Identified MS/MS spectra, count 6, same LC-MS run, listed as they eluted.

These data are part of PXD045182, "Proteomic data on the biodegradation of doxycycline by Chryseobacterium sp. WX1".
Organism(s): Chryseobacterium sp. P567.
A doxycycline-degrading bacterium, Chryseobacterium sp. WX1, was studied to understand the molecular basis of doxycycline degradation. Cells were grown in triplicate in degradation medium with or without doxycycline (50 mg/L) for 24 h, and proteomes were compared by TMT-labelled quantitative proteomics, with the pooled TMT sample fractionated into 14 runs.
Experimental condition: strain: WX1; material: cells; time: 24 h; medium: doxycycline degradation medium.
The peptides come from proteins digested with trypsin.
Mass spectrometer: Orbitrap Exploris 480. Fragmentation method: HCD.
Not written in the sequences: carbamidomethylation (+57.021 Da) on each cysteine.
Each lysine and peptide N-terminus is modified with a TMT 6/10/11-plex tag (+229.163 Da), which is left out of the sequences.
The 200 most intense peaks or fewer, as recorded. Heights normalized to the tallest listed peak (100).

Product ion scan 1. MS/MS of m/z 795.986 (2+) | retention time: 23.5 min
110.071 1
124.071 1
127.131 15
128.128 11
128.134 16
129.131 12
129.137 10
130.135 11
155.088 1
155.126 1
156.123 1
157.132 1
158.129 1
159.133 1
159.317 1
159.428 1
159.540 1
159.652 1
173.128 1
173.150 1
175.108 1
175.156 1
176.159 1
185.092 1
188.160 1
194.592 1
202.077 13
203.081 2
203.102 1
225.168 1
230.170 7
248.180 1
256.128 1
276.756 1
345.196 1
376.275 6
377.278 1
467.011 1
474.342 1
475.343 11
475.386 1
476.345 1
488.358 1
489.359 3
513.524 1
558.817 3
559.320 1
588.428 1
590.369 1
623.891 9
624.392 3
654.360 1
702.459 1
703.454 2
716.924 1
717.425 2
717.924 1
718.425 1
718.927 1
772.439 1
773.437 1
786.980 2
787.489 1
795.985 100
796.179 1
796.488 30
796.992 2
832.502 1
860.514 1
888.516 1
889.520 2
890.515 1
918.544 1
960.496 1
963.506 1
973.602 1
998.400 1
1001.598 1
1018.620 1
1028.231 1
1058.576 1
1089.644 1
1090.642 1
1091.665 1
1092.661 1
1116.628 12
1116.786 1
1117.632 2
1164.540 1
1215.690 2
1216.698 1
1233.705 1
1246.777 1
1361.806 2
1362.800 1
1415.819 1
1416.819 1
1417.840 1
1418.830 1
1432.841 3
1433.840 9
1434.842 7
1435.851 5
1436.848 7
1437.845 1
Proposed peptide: DKGELDVK
Estimated probability: 0.95
Marked peaks: tag reporter (127.13), tag reporter (128.13), tag reporter (128.13), tag reporter (129.13), tag reporter (129.14), tag reporter (130.14), cleaved tag (230.17), b1 (345.20), y1 (376.28), y1 M+1 (377.28), y2 (475.34), y2 M+1 (476.35), b6^2 (558.82), b6^2 M+1 (559.32), y3 (590.37), y7^2 (623.89), y7^2 M+1 (624.39), b2 (702.46), y4 (703.45), p-H2O^2 (786.98), p^2 (795.99), p^2 M+1 (796.49), p^2 M+2 (796.99), y5 (832.50), b4 (888.52), y6 (889.52), a5 (973.60), b5 (1001.60), b6 (1116.63), b6 M+1 (1117.63), b7 (1215.69), b7 M+1 (1216.70), y7 (1246.78)

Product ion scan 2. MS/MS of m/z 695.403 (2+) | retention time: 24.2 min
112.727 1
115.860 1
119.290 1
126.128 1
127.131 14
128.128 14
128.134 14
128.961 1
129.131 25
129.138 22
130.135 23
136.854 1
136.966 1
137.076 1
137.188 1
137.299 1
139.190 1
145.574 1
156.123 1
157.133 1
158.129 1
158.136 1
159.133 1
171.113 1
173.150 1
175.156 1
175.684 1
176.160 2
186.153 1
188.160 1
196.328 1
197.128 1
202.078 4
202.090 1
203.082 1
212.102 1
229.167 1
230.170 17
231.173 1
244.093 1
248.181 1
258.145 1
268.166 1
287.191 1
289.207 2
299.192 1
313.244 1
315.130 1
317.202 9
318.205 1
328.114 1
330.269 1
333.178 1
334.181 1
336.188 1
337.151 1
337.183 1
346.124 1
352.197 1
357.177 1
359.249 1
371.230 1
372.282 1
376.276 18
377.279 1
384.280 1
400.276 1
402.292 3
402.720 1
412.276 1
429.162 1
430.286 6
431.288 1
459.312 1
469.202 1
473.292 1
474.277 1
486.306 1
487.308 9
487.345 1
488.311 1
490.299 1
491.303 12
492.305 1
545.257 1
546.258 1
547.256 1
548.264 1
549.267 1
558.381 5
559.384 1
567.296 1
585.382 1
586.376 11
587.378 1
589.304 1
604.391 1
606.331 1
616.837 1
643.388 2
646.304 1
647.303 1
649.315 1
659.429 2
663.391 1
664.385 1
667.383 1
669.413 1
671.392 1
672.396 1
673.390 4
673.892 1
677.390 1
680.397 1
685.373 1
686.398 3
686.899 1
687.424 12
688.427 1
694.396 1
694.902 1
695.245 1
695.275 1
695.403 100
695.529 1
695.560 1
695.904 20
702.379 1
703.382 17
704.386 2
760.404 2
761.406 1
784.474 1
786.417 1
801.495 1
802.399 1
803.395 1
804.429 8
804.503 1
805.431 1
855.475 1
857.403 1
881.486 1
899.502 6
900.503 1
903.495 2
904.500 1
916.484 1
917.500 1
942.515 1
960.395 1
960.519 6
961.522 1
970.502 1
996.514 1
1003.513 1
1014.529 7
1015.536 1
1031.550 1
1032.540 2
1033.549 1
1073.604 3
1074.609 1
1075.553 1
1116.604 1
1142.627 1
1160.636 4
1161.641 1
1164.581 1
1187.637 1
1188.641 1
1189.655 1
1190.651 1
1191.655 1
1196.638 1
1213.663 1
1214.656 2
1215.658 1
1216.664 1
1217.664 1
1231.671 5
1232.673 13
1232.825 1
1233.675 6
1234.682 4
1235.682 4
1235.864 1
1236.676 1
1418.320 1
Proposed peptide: SLGVTPDDK
Estimated probability: 0.99
Marked peaks: tag reporter (126.13), tag reporter (127.13), tag reporter (128.13), tag reporter (128.13), tag reporter (129.13), tag reporter (129.14), tag reporter (130.14), int(LG) (171.11), cleaved tag (230.17), cleaved tag M+1 (231.17), int(GVT) (258.15), a1 (289.21), b1 (317.20), b1 M+1 (318.21), int(PDD) (328.11), y4^2 (352.20), y1-NH3 (359.25), int(LGVT) (371.23), y1 (376.28), y1 M+1 (377.28), a2 (402.29), y5^2 (402.72), b2-H2O (412.28), int(TPDD) (429.16), b2 (430.29), b2 M+1 (431.29), a3 (459.31), y2-H2O (473.29), y2-NH3 (474.28), b3 (487.31), b3 M+1 (488.31), y2 (491.30), y2 M+1 (492.31), a4 (558.38), a4 M+1 (559.38), b4 (586.38), b4 M+1 (587.38), y3-NH3 (589.30), y3 (606.33), a5 (659.43), b5-H2O (669.41), y4-H2O (685.37), p-H2O^2 (686.40), p-H2O^2 M+1 (686.90), b5 (687.42), b5 M+1 (688.43), p^2 (695.40), p^2 M+1 (695.90), y4 (703.38), y4 M+1 (704.39), b6 (784.47), y5-H2O (786.42), y5 (804.43), y5 M+1 (805.43), b7-H2O (881.49), b7 (899.50), b7 M+1 (900.50), y6 (903.50), y6 M+1 (904.50), y7-H2O (942.52), y7 (960.52), y7 M+1 (961.52), b8-H2O (996.51), b8 (1014.53), b8 M+1 (1015.54), y8 (1073.60), y8 M+1 (1074.61)

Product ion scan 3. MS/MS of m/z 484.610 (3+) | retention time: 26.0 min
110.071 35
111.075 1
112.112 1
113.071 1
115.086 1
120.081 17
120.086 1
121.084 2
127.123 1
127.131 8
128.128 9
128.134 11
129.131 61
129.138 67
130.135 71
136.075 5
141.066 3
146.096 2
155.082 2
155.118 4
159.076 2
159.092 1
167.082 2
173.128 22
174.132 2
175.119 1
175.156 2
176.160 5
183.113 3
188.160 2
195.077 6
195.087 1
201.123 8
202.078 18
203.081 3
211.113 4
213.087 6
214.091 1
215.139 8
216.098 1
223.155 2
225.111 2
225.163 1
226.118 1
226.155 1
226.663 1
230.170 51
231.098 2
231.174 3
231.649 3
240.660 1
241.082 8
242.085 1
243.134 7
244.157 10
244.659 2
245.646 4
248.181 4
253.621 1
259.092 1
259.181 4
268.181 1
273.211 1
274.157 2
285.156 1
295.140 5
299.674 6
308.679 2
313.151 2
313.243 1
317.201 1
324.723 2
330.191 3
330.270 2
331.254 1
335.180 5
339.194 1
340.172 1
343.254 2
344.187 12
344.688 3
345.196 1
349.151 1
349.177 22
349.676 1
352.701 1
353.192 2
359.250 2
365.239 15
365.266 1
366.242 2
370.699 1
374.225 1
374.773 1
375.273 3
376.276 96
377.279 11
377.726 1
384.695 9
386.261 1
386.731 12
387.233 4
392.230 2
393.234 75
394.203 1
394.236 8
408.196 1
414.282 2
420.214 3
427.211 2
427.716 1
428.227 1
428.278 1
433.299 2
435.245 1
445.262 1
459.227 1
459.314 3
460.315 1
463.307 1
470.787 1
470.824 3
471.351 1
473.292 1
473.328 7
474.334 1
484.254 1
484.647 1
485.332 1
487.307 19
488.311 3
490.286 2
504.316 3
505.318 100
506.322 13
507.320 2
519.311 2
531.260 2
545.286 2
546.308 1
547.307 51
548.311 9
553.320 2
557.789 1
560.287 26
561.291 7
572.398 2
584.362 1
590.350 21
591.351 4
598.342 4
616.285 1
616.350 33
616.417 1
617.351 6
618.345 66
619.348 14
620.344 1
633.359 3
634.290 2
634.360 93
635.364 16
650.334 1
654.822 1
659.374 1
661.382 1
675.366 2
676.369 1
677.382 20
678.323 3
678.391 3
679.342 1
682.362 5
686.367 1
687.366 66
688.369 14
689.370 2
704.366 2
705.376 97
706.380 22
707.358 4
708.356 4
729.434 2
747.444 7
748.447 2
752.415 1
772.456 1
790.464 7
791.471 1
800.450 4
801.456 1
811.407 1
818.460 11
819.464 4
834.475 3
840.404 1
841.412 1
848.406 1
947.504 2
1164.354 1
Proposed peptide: YPGASLEEK
Estimated probability: 0.98
Marked peaks: tag reporter (127.12), tag reporter (127.13), tag reporter (128.13), tag reporter (128.13), tag reporter (129.13), tag reporter (129.14), tag reporter (130.14), immonium Y (136.08), int(AS-H2O) (141.07), int(PG) (155.08), int(AS) (159.08), int(SL-CO) (173.13), int(SL-CO) M+1 (174.13), int(SL-H2O) (183.11), int(SL) (201.12), int(LE-CO) (215.14), int(GAS) (216.10), int(PGA) (226.12), cleaved tag (230.17), int(EE-CO) (231.10), cleaved tag M+1 (231.17), int(EE-H2O) (241.08), int(EE-H2O) M+1 (242.09), int(LE) (243.13), y2-H2O^2 (244.16), y2-H2O^2 M+1 (244.66), int(EE) (259.09), y3-H2O^2 (308.68), int(PGAS) (313.15), y1-NH3 (359.25), a1 (365.24), a1 M+1 (366.24), y4^2 (374.23), y1 (376.28), y1 M+1 (377.28), b1 (393.23), b1 M+1 (394.24), y2-H2O (487.31), y2-H2O M+1 (488.31), b2 (490.29), y2 (505.32), y2 M+1 (506.32), a3 (519.31), b3 (547.31), b3 M+1 (548.31), a4 (590.35), a4 M+1 (591.35), y3-H2O (616.35), y3-H2O M+1 (617.35), b4 (618.35), b4 M+1 (619.35), y3 (634.36), y3 M+1 (635.36), a5 (677.38), a5 M+1 (678.39), b5-H2O (687.37), b5-H2O M+1 (688.37), b5-H2O M+2 (689.37), b5 (705.38), b5 M+1 (706.38), y4-H2O (729.43), y4 (747.44), y4 M+1 (748.45), a6 (790.46), a6 M+1 (791.47), b6-H2O (800.45), b6-H2O M+1 (801.46), b6 (818.46), b6 M+1 (819.46), y5 (834.48), b7 (947.50)

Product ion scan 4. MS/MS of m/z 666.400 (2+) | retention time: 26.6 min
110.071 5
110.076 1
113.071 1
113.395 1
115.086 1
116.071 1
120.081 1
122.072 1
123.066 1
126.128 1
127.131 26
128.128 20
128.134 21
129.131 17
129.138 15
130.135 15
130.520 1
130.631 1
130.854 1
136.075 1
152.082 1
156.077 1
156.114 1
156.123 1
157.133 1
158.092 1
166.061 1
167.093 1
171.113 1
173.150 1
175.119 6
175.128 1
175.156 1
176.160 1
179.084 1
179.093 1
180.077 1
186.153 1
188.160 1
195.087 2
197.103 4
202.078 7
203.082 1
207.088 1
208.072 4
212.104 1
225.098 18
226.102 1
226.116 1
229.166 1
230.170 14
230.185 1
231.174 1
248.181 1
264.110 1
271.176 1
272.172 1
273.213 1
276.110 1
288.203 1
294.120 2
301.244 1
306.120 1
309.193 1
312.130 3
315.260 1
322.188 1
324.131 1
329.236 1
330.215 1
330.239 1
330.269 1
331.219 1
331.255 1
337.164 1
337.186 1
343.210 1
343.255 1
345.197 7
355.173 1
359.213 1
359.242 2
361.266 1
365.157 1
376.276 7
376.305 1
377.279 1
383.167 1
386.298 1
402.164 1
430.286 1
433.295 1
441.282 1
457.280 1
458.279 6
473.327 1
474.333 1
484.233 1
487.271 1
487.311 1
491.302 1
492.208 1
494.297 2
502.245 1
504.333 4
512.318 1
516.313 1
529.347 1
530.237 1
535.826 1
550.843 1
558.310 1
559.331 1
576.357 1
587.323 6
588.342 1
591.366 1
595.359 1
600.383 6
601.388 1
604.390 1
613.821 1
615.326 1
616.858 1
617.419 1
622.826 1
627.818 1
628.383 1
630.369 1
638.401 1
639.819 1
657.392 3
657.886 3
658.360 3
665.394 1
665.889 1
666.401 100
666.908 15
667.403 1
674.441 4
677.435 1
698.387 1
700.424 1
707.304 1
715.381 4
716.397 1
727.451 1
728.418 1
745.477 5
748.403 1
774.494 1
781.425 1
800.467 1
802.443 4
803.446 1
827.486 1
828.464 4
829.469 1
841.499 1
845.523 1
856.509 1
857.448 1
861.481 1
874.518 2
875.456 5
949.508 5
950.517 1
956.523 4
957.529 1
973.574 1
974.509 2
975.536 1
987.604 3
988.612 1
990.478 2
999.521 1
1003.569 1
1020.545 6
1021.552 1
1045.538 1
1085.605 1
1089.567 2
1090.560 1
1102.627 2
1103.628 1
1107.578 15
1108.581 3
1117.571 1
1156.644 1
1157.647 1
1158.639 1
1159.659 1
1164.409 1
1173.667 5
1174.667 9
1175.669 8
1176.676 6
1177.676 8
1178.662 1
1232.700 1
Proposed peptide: DLEAGIQK
Estimated probability: 0.95
Marked peaks: tag reporter (126.13), tag reporter (127.13), tag reporter (128.13), tag reporter (128.13), tag reporter (129.13), tag reporter (129.14), tag reporter (130.14), cleaved tag (230.17), cleaved tag M+1 (231.17), b1 (345.20), y1 (376.28), y1 M+1 (377.28), a2 (430.29), b2 (458.28), y2-NH3 (487.31), y2 (504.33), a3 (559.33), b3 (587.32), y3 (617.42), a4 (630.37), p-H2O^2 (657.39), b4 (658.36), p^2 (666.40), p^2 M+1 (666.91), y4 (674.44), b5 (715.38), y5 (745.48), a6 (800.47), b6 (828.46), b6 M+1 (829.47), y6-H2O (856.51), y6 (874.52), b7 (956.52), b7 M+1 (957.53), y7 (987.60), y7 M+1 (988.61)

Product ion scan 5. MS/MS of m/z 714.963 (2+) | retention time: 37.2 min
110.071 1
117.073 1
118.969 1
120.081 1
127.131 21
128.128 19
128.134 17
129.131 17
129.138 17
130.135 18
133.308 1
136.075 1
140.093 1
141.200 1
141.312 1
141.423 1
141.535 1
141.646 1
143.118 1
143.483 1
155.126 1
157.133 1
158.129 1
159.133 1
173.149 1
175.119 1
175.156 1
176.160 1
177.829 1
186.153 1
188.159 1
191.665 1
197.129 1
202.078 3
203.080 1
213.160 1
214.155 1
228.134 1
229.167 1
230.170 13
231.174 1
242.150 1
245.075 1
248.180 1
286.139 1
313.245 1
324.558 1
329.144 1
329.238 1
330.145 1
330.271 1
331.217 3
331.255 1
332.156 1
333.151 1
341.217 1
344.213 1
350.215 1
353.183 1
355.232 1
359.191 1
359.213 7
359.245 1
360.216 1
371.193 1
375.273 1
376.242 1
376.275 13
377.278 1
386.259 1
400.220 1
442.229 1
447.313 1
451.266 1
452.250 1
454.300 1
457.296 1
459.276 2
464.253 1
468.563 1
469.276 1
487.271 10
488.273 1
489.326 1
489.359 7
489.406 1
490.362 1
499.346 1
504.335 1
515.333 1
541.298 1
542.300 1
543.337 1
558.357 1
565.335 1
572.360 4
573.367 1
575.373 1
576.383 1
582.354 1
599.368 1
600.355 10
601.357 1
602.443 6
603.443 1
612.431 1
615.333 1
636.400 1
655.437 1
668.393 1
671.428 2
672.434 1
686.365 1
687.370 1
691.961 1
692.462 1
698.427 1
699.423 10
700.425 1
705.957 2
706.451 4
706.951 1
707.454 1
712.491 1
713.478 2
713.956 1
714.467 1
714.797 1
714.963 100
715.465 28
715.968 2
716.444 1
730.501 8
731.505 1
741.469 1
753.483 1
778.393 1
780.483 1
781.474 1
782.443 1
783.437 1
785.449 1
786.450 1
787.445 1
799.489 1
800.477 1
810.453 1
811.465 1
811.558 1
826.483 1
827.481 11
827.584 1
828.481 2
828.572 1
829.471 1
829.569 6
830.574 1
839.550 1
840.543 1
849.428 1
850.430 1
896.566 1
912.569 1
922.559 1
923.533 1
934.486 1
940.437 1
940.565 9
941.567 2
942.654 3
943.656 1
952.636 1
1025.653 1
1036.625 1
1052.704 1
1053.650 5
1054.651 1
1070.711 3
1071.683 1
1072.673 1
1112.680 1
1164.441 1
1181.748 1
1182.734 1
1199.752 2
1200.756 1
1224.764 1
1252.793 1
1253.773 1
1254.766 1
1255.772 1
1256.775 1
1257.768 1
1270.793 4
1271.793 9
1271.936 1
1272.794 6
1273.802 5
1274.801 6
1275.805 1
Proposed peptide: EQLVQLIK
Estimated probability: 0.95
Marked peaks: tag reporter (127.13), tag reporter (128.13), tag reporter (128.13), tag reporter (129.13), tag reporter (129.14), tag reporter (130.14), int(LV) (213.16), int(QL-CO) (214.16), int(VQ) (228.13), cleaved tag (230.17), cleaved tag M+1 (231.17), int(QL) (242.15), a1 (331.22), int(QLV) (341.22), int(QLI) (355.23), b1 (359.21), y1-NH3 (359.25), b1 M+1 (360.22), y1 (376.28), y1 M+1 (377.28), int(LVQL) (454.30), a2 (459.28), int(QLVQ) (469.28), b2 (487.27), b2 M+1 (488.27), y2 (489.36), y2 M+1 (490.36), a3 (572.36), a3 M+1 (573.37), b3 (600.36), b3 M+1 (601.36), y3 (602.44), y3 M+1 (603.44), a4 (671.43), a4 M+1 (672.43), b4 (699.42), b4 M+1 (700.43), p-H2O^2 (705.96), p-NH3^2 (706.45), p-NH3^2 M+1 (706.95), p-NH3^2 M+2 (707.45), y4-H2O (712.49), p^2 (714.96), p^2 M+1 (715.47), p^2 M+2 (715.97), y4 (730.50), y4 M+1 (731.51), a5 (799.49), b5-NH3 (810.45), b5 (827.48), b5 M+1 (828.48), y5 (829.57), y5 M+1 (830.57), a6 (912.57), b6-H2O (922.56), b6-NH3 (923.53), b6 (940.57), b6 M+1 (941.57), y6 (942.65), y6 M+1 (943.66), a7 (1025.65), b7-NH3 (1036.63), b7 (1053.65), b7 M+1 (1054.65), y7 (1070.71)

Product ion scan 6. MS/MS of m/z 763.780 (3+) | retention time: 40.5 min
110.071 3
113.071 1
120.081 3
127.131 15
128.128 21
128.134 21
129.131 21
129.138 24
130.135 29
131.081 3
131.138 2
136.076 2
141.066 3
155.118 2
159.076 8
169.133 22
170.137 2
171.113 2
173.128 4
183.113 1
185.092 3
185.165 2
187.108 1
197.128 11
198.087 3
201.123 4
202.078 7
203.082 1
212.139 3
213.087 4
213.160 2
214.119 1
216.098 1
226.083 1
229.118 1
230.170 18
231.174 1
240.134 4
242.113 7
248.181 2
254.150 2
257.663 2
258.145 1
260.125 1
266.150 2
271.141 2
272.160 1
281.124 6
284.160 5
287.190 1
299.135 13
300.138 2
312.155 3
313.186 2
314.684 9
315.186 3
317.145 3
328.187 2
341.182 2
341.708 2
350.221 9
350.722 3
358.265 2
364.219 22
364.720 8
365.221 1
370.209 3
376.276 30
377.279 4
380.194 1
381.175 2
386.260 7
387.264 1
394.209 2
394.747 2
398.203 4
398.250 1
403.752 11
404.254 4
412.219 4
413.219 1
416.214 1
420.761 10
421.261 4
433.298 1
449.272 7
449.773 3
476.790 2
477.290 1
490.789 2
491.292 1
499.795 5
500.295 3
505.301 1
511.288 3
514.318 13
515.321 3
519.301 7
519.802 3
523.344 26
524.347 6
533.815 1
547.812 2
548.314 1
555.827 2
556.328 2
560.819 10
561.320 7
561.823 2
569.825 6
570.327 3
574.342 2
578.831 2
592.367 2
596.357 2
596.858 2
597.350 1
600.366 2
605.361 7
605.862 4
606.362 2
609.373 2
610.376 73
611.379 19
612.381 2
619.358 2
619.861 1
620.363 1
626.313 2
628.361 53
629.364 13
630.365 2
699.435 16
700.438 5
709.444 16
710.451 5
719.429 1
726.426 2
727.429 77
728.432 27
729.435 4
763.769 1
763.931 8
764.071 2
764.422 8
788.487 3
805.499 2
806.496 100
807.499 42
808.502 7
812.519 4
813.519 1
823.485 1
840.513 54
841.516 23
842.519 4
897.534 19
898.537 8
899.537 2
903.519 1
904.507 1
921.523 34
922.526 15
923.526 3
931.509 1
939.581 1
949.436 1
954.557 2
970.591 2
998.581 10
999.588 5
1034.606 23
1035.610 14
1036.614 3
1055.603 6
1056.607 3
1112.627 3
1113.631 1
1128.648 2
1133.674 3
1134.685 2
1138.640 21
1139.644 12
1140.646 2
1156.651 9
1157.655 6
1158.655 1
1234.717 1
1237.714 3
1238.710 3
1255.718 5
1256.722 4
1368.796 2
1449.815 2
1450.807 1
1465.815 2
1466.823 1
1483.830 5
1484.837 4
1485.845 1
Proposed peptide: GVQNVIGTGTVIDPVSFK
Estimated probability: 0.99
Marked peaks: immonium F (120.08), tag reporter (127.13), tag reporter (128.13), tag reporter (128.13), tag reporter (129.13), tag reporter (129.14), tag reporter (130.14), int(GT-CO) (131.08), tag reporter (131.14), int(GT-H2O) (141.07), int(GT) (159.08), int(PV-CO) (169.13), int(PV-CO) M+1 (170.14), int(IG) (171.11), int(TV-CO) (173.13), int(TV-H2O) (183.11), int(DP-CO) (185.09), int(VI-CO) (185.17), int(VS) (187.11), int(PV) (197.13), int(GTG-H2O) (198.09), int(TV) (201.12), int(DP) (213.09), int(VI) (213.16), int(NV) (214.12), int(GTG) (216.10), int(ID) (229.12), cleaved tag (230.17), cleaved tag M+1 (231.17), int(GTV-H2O) (240.13), int(TGT-H2O) (242.11), int(IGT-H2O) (254.15), int(GTV) (258.15), int(TGT) (260.13), int(PVS-H2O) (266.15), int(IGT) (272.16), int(PVS) (284.16), b1 (287.19), int(DPV) (312.16), int(GTGT) (317.15), int(VID) (328.19), a2 (358.27), y1 (376.28), y1 M+1 (377.28), b2 (386.26), b2 M+1 (387.26), y5-H2O^2 (394.75), y5^2 (403.75), y5^2 M+1 (404.25), b3 (514.32), b3 M+1 (515.32), y2 (523.34), y2 M+1 (524.35), y3-H2O (592.37), a4 (600.37), y3 (610.38), y3 M+1 (611.38), y3 M+2 (612.38), b4 (628.36), b4 M+1 (629.36), b4 M+2 (630.37), a5 (699.44), a5 M+1 (700.44), y4 (709.44), y4 M+1 (710.45), b5 (727.43), b5 M+1 (728.43), b5 M+2 (729.44), y5-H2O (788.49), y5 (806.50), y5 M+1 (807.50), y5 M+2 (808.50), a6 (812.52), a6 M+1 (813.52), b6-NH3 (823.49), b6 (840.51), b6 M+1 (841.52), b6 M+2 (842.52), b7 (897.53), b7 M+1 (898.54), b7 M+2 (899.54), y6-H2O (903.52), y6 (921.52), y6 M+1 (922.53), y6 M+2 (923.53), a8 (970.59), b8 (998.58), b8 M+1 (999.59), y7 (1034.61), y7 M+1 (1035.61), y7 M+2 (1036.61), b9 (1055.60), b9 M+1 (1056.61), y8 (1133.67), y8 M+1 (1134.69), b10-H2O (1138.64), b10-H2O M+1 (1139.64), b10-H2O M+2 (1140.65), b10 (1156.65), b10 M+1 (1157.66), b10 M+2 (1158.66), y9 (1234.72), b11-H2O (1237.71), b11-H2O M+1 (1238.71), b11 (1255.72), b11 M+1 (1256.72), b12 (1368.80), y12 (1449.82), y12 M+1 (1450.81), b13-H2O (1465.82), b13-H2O M+1 (1466.82), b13 (1483.83), b13 M+1 (1484.84), b13 M+2 (1485.85)